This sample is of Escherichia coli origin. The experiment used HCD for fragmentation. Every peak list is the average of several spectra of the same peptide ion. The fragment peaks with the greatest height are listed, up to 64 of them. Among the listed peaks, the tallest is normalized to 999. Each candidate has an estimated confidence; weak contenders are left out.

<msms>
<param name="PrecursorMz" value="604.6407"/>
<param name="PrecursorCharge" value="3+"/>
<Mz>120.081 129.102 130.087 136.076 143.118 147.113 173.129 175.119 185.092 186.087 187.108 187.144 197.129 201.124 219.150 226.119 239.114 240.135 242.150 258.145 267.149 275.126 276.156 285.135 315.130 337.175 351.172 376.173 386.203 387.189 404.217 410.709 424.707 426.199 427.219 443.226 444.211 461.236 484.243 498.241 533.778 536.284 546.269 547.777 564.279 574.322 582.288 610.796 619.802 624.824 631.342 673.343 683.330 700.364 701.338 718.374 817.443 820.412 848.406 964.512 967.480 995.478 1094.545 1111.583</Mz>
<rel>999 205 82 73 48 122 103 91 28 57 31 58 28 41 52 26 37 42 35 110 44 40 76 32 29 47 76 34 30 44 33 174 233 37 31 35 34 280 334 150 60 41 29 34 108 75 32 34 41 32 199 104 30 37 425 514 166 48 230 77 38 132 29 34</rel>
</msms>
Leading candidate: E[Glu->pyro-Glu]TITHHFFVSGIGQEK, secure
PTMs: cyclisation to pyroglutamate on E1
Molecular formula: C83H122N22O24
Intensity explained: 80%
Cleavages seen: 12 of 15
Residues the ladder does not order: E1-T4
Identified fragments: 147.113 y1 +K; 276.156 y2 +E; 404.217 y3 +Q; 461.236 y4 +G; 574.322 y5 +I; 631.342 y6 +G; 718.374 y7 +S; 817.443 y8 +V; 964.512 y9 +F; 1111.583 y10 +F; 624.824 y11 2+ +H; 427.219 b4; 564.279 b5 +H; 701.338 b6 +H; 351.172 b6 2+; 848.406 b7 +F; 424.707 b7 2+; 995.478 b8 +F; 498.241 b8 2+; 1094.545 b9 +V; 547.777 b9 2+; 619.802 b11 2+ +SG; 129.102 y1-H2O; 130.087 y1-NH3; 258.145 y2-H2O; 386.203 y3-H2O; 387.189 y3-NH3; 443.226 y4-H2O; 444.211 y4-NH3; 700.364 y7-H2O; 546.269 b5-H2O; 683.330 b6-H2O; 582.288 b10-H2O 2+; 610.796 b11-H2O 2+; 185.092 a2; 536.284 a5; 673.343 a6; 820.412 a7; 967.480 a8; 186.087 int(GQ); 187.108 int(VS); 239.114 int(TH); 275.126 int(HH); 285.135 int(HF); 315.130 int(GQE); 376.173 int(THH); 120.081 F immonium